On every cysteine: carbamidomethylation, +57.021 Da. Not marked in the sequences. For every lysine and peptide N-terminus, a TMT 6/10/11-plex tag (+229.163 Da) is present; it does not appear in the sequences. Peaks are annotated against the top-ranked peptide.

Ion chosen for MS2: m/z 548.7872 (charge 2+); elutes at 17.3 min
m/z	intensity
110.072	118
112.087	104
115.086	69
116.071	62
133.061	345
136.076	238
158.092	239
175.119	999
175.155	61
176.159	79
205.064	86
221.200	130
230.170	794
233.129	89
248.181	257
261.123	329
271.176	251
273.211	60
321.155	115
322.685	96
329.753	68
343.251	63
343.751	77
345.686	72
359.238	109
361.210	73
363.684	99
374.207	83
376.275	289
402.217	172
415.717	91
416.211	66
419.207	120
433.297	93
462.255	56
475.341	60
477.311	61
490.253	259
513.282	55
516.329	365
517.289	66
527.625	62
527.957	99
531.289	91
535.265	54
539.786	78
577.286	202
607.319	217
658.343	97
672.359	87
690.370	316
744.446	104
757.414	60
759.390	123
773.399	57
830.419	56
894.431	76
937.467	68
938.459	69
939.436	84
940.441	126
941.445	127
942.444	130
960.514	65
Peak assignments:
| m/z | ion |
|---|---|
| 175.12 | y1 |
| 607.32 | y5 |
| 361.21 | b1 |
| 490.25 | b2 |
| 658.34 | b4 |
| 759.39 | b5 |
| 158.09 | y1-NH3 |
| 321.16 | y2-NH3 |
| 462.26 | a2 |
| 539.79 | p-H2O 2+ |
| 112.09 | imm. R-NH3 |
| 136.08 | imm. Y |
| 230.17 | intact tag |
Plausible peptides:
1) MEPATYR (good, 95%)
PTMs: only the fixed ones
Share of listed intensity explained: 36%
Cleavages seen: 5 of 6
Protein: 3-phosphoshikimate 1-carboxyvinyltransferase (aroA, A0ABX6NGV2)
Residues: 248-254
Taxon: Oceanidesulfovibrio marinus
Precursor neutral mass: 1095.560 Da

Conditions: In terms of species, the sample is from Oceanidesulfovibrio marinus. Sample conditions: run type: fraction series; strain: CS1; material: cells. The peptides result from digestion with trypsin. Instrument used: Q Exactive Plus. Fragmentation used: HCD.